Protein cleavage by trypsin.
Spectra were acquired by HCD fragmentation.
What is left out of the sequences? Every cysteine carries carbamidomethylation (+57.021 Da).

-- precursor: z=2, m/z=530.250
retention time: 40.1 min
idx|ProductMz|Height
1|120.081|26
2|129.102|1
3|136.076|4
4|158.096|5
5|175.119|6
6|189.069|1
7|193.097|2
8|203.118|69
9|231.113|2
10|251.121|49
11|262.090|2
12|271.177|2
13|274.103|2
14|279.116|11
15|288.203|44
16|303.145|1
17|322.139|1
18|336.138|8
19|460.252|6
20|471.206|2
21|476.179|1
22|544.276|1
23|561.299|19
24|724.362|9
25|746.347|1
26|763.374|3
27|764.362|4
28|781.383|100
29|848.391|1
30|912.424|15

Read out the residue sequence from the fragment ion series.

Precursor at m/z 530.250 and 2+, hence neutral mass 1058.485 Da.

The y series goes from the C-terminus, and its starting value is water plus a proton (19.018):
y1 175.119: +156.101 = R
y2 288.203: +113.084 = L/I
y4 460.252: +172.049 = possibly D + G (order not shown)
y5 561.299: +101.047 = T
y6 724.362: +163.063 = Y
y7 781.383: +57.021 = G
y8 912.424: +131.041 = M
From the last y ion to the whole peptide (MH+): 147.07 = F

b ladder (N-terminus first), start = proton (1.007):
b2 279.116: +278.109 = possibly D + Y, or F + M (order not shown)
b3 336.138: +57.022 = G

These singly charged ions give only part of the sequence: FMGYT[172.049]LR. Mass does not tell L from I, so L stands for either.

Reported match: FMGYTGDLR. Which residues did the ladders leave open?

Gap 172.049 -> GD (172.048)
Peptide mass: 1058.486 Da (calculated).

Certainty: 0.99
Annotation: {"175.119": "y1", "288.203": "y2", "460.252": "y4", "561.299": "y5", "724.362": "y6", "781.383": "y7", "912.424": "y8", "279.116": "b2", "336.138": "b3", "271.177": "y2-NH3", "544.276": "y5-NH3", "763.374": "y7-H2O", "764.362": "y7-NH3", "251.121": "a2", "189.069": "MG internal", "274.103": "TGD internal", "322.139": "GYT internal", "120.081": "immonium F", "136.076": "immonium Y"}